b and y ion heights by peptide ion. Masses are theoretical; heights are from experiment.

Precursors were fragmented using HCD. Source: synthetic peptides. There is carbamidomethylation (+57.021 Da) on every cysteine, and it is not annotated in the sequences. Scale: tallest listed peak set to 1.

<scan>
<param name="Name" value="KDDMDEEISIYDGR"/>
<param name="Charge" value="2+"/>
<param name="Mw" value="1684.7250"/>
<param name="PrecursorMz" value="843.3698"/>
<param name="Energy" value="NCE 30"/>
<mass_to_charge>175.119 232.140 244.129 347.167 359.156 490.197 510.231 605.224 623.315 710.347 734.266 823.431 863.309 952.473 976.393 1081.516 1176.509 1196.543 1327.583 1442.610 1454.599 1557.637</mass_to_charge>
<relInt>0.090 1.000 0.210 0.140 0.170 0.120 0.380 0.370 0.170 0.690 0.100 0.460 0.210 0.400 0.200 0.520 0.100 0.460 0.230 0.310 0.180 0.340</relInt>
<annotation>"y1" "y2" "b2" "y3" "b3" "b4" "y4" "b5" "y5" "y6" "b6" "y7" "b7" "y8" "b8" "y9" "b10" "y10" "y11" "y12" "b12" "y13"</annotation>
</scan>

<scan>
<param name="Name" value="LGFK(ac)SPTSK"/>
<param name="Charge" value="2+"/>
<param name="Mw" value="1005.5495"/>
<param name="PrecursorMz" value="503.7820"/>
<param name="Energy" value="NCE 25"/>
<mass_to_charge>147.113 171.113 234.145 318.181 345.195 418.729 432.245 447.240 488.287 519.277 575.319 689.383 773.419 836.451 860.451 893.473</mass_to_charge>
<relInt>0.050 0.170 0.070 0.120 0.060 1.000 0.220 0.400 0.160 0.630 0.050 0.520 0.030 0.330 0.020 0.770</relInt>
<annotation>"y1" "b2" "y2" "b3" "y6++" "y7++" "y4" "y8++" "b4" "y5" "b5" "y6" "b7" "y7" "b8" "y8"</annotation>
</scan>

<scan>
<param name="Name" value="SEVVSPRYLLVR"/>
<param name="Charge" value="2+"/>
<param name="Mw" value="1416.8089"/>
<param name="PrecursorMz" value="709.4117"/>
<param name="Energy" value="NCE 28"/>
<mass_to_charge>175.119 217.082 274.187 316.150 458.790 502.306 516.280 551.840 601.374 622.356 663.419 755.405 916.573 1031.552 1144.636 1243.704</mass_to_charge>
<relInt>0.440 0.200 0.020 0.300 0.050 0.040 0.020 0.030 1.000 0.020 0.040 0.030 0.020 0.030 0.090 0.340</relInt>
<annotation>"y1" "b2" "y2" "b3" "y7++" "y8++" "b9++" "y9++" "y10++" "b11++" "y5" "b7" "y7" "b9" "b10" "b11"</annotation>
</scan>

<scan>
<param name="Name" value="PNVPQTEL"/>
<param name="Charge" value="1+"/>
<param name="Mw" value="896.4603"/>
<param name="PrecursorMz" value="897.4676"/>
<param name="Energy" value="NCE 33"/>
<mass_to_charge>212.103 311.171 362.192 408.224 490.251 536.283 587.304 637.330 686.372 766.373</mass_to_charge>
<relInt>0.420 0.250 0.060 0.050 0.050 0.060 1.000 0.030 0.090 0.060</relInt>
<annotation>"b2" "b3" "y3" "b4" "y4" "b5" "y5" "b6" "y6" "b7"</annotation>
</scan>

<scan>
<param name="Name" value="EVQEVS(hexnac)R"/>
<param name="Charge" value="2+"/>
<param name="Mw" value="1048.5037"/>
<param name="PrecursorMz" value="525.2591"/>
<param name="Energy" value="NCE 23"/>
<mass_to_charge>175.119 229.118 357.177 411.204 465.230 486.219 564.299 693.341 821.400</mass_to_charge>
<relInt>0.040 0.370 0.180 0.400 0.190 0.100 0.220 0.490 1.000</relInt>
<annotation>"y1" "b2" "b3" "y5++" "y2" "b4" "y3" "y4" "y5"</annotation>
</scan>

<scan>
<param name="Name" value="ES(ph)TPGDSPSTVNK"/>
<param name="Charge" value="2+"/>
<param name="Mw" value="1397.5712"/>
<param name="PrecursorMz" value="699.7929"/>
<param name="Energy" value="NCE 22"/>
<mass_to_charge>147.113 261.156 297.048 360.224 398.096 461.272 501.249 548.304 551.772 645.357 667.197 732.389 754.229 847.416 904.437 1001.490</mass_to_charge>
<relInt>0.040 0.190 0.030 0.070 0.090 0.040 1.000 0.020 0.080 0.320 0.040 0.350 0.010 0.050 0.080 0.450</relInt>
<annotation>"y1" "y2" "b2" "y3" "b3" "y4" "y10++" "y5" "y11++" "y6" "b6" "y7" "b7" "y8" "y9" "y10"</annotation>
</scan>

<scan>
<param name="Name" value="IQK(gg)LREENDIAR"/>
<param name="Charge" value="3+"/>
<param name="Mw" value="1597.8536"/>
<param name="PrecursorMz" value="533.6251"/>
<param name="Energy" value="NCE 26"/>
<mass_to_charge>175.119 242.150 246.156 359.240 377.240 484.288 501.752 506.283 558.294 588.310 620.818 679.363 717.353 743.392 846.395</mass_to_charge>
<relInt>0.020 0.120 0.010 0.040 0.010 0.050 0.080 0.010 0.200 0.020 0.010 1.000 0.020 0.590 0.010</relInt>
<annotation>"y1" "b2" "y2" "y3" "b5++" "b3" "y8++" "b7++" "y9++" "y5" "b9++" "y10++" "y6" "y11++" "y7"</annotation>
</scan>

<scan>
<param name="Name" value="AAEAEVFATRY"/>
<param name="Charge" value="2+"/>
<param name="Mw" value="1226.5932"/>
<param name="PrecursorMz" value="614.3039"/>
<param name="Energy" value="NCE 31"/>
<mass_to_charge>143.081 182.081 272.124 338.182 343.161 439.230 472.204 510.267 571.272 657.336 718.341 756.404 885.446 956.484 1046.526 1085.526 1156.563</mass_to_charge>
<relInt>0.490 0.030 0.520 0.080 0.190 0.160 0.160 0.390 0.060 1.000 0.010 0.610 0.490 0.420 0.010 0.160 0.020</relInt>
<annotation>"b2" "y1" "b3" "y2" "b4" "y3" "b5" "y4" "b6" "y5" "b7" "y6" "y7" "y8" "b10" "y9" "y10"</annotation>
</scan>